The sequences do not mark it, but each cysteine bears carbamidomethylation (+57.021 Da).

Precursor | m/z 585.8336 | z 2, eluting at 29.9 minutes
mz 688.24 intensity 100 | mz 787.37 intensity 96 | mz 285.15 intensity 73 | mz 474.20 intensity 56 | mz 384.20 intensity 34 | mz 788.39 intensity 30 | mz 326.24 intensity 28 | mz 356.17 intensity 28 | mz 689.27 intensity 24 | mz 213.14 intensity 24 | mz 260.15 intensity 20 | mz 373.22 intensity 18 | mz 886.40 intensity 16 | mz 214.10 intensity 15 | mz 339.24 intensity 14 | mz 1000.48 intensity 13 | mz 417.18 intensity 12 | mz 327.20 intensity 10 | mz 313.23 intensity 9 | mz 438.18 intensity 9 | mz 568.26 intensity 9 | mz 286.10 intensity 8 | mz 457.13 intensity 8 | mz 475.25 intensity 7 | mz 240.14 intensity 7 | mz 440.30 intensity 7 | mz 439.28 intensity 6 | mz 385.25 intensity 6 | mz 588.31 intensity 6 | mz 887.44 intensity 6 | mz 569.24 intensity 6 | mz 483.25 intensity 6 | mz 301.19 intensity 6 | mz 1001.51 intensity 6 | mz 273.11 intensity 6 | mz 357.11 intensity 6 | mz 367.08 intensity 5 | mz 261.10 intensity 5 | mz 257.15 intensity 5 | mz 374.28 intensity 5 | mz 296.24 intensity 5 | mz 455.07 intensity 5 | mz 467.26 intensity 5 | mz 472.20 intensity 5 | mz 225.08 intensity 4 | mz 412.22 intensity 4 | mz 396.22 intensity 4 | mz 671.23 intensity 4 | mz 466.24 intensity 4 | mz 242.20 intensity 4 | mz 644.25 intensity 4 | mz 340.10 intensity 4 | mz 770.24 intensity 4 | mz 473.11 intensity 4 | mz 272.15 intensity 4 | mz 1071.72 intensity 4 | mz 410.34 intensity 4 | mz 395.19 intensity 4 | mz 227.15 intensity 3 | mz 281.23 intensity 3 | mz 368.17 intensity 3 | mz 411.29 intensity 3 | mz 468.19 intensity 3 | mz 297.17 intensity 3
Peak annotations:
417.18 → y4
474.20 → y5 +G
688.24 → y7 +TL
787.37 → y8 +V
886.40 → y9 +V
1000.48 → y10 +N
285.15 → b3 +VAN
384.20 → b4 +V
483.25 → b5 +V
272.15 → y2-17
457.13 → y5-17
671.23 → y7-17
367.08 → b4-17
466.24 → b5-17
257.15 → a3
356.17 → a4
385.25 → b4 M+1
475.25 → y5 M+1
689.27 → y7 M+1
788.39 → y8 M+1
887.44 → y9 M+1
1001.51 → y10 M+1
Assignment: VANVVTLGGANR
Confidence: firm
Share of listed intensity explained: 64%
Backbone bonds with an ion: 6 of 11
Protein: Lipase EstA (estA, P37957)
Taxon: Bacillus subtilis
Stretches of unproven order: V1-A2, T6-L7, G9-R12

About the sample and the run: Derived from Bacillus subtilis subsp. subtilis NCIB 3610 = ATCC 6051 = DSM 10. Recorded for this sample: strain: NCIB 3610; material: pellicle biofilm cells; time: 28 h. Digestion of the proteins employed trypsin. Method used for fragmentation: HCD. Expect fragment mass errors of up to 0.5 m/z.